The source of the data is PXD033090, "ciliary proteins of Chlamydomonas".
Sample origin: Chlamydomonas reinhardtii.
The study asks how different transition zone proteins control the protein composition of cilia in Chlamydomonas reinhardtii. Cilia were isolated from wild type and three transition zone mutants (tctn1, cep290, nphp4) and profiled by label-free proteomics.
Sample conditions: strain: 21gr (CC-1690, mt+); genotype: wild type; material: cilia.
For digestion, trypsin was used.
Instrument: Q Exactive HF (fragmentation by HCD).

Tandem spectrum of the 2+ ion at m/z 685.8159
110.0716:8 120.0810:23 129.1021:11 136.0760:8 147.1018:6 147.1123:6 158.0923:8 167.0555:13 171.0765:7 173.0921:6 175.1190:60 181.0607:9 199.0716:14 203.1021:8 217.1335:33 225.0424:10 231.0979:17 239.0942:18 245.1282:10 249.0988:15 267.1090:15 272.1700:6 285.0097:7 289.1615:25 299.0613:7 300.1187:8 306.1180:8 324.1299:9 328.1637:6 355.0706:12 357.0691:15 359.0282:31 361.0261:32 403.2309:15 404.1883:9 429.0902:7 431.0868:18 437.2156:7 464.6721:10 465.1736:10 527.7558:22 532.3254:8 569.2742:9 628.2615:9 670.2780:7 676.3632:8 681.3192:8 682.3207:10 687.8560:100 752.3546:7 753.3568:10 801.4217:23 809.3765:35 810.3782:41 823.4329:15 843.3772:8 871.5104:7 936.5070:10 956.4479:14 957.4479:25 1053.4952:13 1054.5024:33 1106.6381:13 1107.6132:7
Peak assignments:
mz,ion
175.1190,y1
403.2309,y3
681.3192,y5
752.3546,y6
809.3765,y7
956.4479,y8
1053.4952,y9
158.0923,y1-17
199.0716,b2-18
300.1187,b3-18
120.0810,imm(F)
136.0760,imm(Y)
Plausible peptides: {"ESTPFGAYDIDR": "99%"}
Molecular formula: C60H87N15O22 | Monoisotopic mass: 1369.6150 Da | Backbone bonds with an ion: 7 of 11 | Source protein: Uncharacterized protein (CHLRE_12g496100v5, A8JGP1) | Precursor neutral mass: 1369.617 Da